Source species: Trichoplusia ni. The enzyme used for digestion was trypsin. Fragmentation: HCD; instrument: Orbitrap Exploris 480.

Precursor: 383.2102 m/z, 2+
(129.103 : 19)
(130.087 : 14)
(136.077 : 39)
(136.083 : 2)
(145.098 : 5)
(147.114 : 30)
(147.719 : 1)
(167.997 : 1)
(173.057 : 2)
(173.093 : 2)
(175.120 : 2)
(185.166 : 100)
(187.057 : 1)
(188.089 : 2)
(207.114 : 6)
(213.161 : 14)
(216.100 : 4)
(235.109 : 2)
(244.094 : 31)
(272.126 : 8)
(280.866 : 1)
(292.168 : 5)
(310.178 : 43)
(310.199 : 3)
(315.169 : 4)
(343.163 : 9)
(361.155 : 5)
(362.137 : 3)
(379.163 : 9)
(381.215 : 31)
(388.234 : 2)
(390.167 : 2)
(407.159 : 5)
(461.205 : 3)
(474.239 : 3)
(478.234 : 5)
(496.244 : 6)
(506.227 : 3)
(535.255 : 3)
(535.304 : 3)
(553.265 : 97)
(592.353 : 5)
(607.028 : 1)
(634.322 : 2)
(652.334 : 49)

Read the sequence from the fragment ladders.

The precursor appears at m/z 383.2102 with charge 2+; its neutral mass is 764.406 Da.

We read the y series from the C-terminus, starting from water plus a proton (19.018):
y1 147.114: +128.096 = K
y2 310.178: +163.064 = Y
y3 381.215: +71.037 = A
y4 496.244: +115.029 = D
y5 553.265: +57.021 = G
y6 652.334: +99.069 = V
Final y -> MH+: 113.08 = L/I

matched_peptide = LVGDAYK; calculated_mass = 764.407 Da. These steps cannot tell L from I.

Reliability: 99%
Peak annotations:
y1 +K	147.114
y2 +Y	310.178
y3 +A	381.215
y4 +D	496.244
y5 +G	553.265
y6 +V	652.334
b2 +LV	213.161
y1-H2O	129.103
y1-NH3	130.087
y2-H2O	292.168
y4-H2O	478.234
y5-H2O	535.255
y6-H2O	634.322
a2	185.166
internal GD	173.057
internal AY-CO	207.114
internal AY	235.109
internal GDA	244.094
internal VGD	272.126
internal VGDA	343.163
internal GDAY	407.159
imm. Y	136.077